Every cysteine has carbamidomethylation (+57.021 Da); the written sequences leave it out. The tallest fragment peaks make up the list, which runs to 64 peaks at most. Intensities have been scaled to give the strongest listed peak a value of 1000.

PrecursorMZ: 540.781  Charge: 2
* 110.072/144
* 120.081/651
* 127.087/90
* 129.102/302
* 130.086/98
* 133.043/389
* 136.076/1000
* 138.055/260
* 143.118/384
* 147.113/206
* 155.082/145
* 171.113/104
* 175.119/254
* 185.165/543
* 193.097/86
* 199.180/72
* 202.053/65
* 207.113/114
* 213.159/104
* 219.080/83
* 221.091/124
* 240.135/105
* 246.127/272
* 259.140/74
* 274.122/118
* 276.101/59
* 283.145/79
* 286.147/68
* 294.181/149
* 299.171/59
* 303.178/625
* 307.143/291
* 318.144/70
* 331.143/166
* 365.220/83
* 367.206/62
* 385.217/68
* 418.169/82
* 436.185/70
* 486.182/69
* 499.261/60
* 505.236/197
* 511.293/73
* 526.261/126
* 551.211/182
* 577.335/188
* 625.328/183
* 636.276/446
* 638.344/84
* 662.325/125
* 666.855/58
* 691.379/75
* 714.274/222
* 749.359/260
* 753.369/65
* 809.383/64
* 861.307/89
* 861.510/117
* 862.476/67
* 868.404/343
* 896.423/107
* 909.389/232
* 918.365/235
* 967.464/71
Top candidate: LVDDTTAAFK
How sure: 0.99
Mods: none; Theoretical neutral mass: 1079.5499 Da; Intensity explained: 25%; Cleavages seen: 7 of 9; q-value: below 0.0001; Protein: U1 small nuclear ribonucleoprotein C (DPMN_001532, A0A9D4MJZ7); Measured neutral mass: 1079.547 Da; Stretches of unproven order: T5-A7
Marked peaks:
* 110.072/144 <?>
* 120.081/651 <imm(F)>
* 127.087/90 <?>
* 129.102/302 <y1-H2O>
* 130.086/98 <y1-NH3>
* 133.043/389 <?>
* 136.076/1000 <?>
* 138.055/260 <?>
* 143.118/384 <?>
* 147.113/206 <y1>
* 155.082/145 <?>
* 171.113/104 <?>
* 175.119/254 <?>
* 185.165/543 <a2>
* 193.097/86 <?>
* 199.180/72 <?>
* 202.053/65 <?>
* 207.113/114 <?>
* 213.159/104 <b2>
* 219.080/83 <?>
* 221.091/124 <?>
* 240.135/105 <?>
* 246.127/272 <?>
* 259.140/74 <?>
* 274.122/118 <?>
* 276.101/59 <?>
* 283.145/79 <?>
* 286.147/68 <?>
* 294.181/149 <y2>
* 299.171/59 <?>
* 303.178/625 <?>
* 307.143/291 <?>
* 318.144/70 <?>
* 331.143/166 <?>
* 365.220/83 <y3>
* 367.206/62 <?>
* 385.217/68 <?>
* 418.169/82 <?>
* 436.185/70 <?>
* 486.182/69 <?>
* 499.261/60 <?>
* 505.236/197 <?>
* 511.293/73 <?>
* 526.261/126 <b5-H2O>
* 551.211/182 <?>
* 577.335/188 <?>
* 625.328/183 <?>
* 636.276/446 <?>
* 638.344/84 <y6>
* 662.325/125 <?>
* 666.855/58 <?>
* 691.379/75 <?>
* 714.274/222 <?>
* 749.359/260 <?>
* 753.369/65 <y7>
* 809.383/64 <?>
* 861.307/89 <?>
* 861.510/117 <?>
* 862.476/67 <?>
* 868.404/343 <y8>
* 896.423/107 <?>
* 909.389/232 <?>
* 918.365/235 <?>
* 967.464/71 <y9>

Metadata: Sample organism: Dreissena rostriformis bugensis. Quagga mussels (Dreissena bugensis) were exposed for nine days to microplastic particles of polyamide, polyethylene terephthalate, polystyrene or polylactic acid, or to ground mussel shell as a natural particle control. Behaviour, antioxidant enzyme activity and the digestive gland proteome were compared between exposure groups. Conditions of this sample: material: digestive gland. Digestion was done with trypsin. Measured on Q Exactive HF-X.